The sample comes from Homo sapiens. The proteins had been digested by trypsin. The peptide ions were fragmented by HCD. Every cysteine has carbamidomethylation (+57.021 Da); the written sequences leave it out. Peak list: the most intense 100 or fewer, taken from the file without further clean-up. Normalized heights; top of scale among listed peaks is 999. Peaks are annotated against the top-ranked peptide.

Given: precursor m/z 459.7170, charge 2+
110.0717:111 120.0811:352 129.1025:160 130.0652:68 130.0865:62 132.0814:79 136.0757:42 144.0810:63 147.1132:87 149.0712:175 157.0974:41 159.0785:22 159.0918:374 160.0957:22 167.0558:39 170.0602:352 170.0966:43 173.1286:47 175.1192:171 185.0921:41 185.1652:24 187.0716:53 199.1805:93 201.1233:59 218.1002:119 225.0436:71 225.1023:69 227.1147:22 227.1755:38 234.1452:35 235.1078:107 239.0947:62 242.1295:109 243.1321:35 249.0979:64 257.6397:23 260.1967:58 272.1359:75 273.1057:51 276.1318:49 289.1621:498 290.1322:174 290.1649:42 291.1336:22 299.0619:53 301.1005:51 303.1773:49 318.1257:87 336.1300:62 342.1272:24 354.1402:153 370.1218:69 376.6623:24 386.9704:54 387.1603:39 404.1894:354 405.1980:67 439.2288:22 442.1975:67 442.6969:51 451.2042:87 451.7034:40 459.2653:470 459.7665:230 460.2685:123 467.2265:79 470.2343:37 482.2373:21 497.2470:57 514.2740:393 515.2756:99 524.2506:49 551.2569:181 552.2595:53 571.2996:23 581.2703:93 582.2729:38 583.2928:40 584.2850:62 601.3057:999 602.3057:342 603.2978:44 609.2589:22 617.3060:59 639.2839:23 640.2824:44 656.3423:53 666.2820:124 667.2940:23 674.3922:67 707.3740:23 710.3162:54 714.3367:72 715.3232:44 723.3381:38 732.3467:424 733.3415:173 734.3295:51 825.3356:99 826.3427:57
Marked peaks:
175.12,y1
303.18,y2
514.27,y4
257.64,y4 2+
601.31,y5
732.35,y6
318.13,b2
497.25,y4-NH3
583.29,y5-H2O
584.29,y5-NH3
714.34,y6-H2O
715.32,y6-NH3
290.13,a2
451.20,parent-NH3 2+
159.09,immonium W
160.10,immonium W isotope
291.13,a2 isotope
451.70,parent-NH3 2+ isotope
515.28,y4 isotope
602.31,y5 isotope
Assignment: WMSPNQR
How sure: 99%
Not ruled out: nothing close
Chemical formula: C39H59N13O11S; Calculated monoisotopic mass: 917.4178 Da; Error: +1.8 ppm; Explained intensity: 34%; Bonds covered: 5 of 6; Source protein: Ceramide kinase-like protein (CERKL, Q49MI3); Position in protein: 365-371; Precursor neutral mass: 917.419 Da